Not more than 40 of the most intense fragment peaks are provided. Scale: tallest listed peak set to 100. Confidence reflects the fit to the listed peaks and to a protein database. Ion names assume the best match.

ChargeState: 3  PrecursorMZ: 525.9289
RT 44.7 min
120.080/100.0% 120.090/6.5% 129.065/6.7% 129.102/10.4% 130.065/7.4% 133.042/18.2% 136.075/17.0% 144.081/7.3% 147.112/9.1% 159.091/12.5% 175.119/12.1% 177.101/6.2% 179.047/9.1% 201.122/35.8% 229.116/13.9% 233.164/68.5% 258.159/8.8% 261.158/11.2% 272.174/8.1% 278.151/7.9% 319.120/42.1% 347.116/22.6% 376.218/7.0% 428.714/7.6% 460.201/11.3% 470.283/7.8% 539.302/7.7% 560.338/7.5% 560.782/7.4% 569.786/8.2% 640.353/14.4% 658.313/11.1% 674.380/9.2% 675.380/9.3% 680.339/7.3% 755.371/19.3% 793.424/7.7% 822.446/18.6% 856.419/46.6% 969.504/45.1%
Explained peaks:
- F immonium, 120.08
- C(cam) immonium, 133.04
- W immonium, 159.09
- y1, 175.12
- a2, 233.16
- b2, 261.16
- internal C[Carbamidomethyl]W-CO, 319.12
- internal C[Carbamidomethyl]W, 347.12
- y7^2+, 428.71
- internal IC[Carbamidomethyl]W, 460.20
- y4, 539.30
- y9-NH3^2+, 569.79
- y5, 640.35
- y10^2+, 658.31
- y6, 755.37
- y7, 856.42
- y8, 969.50
Ranking:
- FIC[Carbamidomethyl]WLTDTNHIR (confidence 99%)
Elemental formula: C71H106N20O19S; Error: -1.0 ppm; Intensity explained: 66%; Bonds covered: 7 of 11; Species: Caenorhabditis elegans; Neutral mass: 1574.765 Da; Stretches of unproven order: F1-I2, C3-W4, N9-I11

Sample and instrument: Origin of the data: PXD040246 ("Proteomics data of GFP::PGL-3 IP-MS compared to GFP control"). The sample under study is from Caenorhabditis elegans. Digestion protease: trypsin. Fragmentation: HCD; instrument: Orbitrap Exploris 480.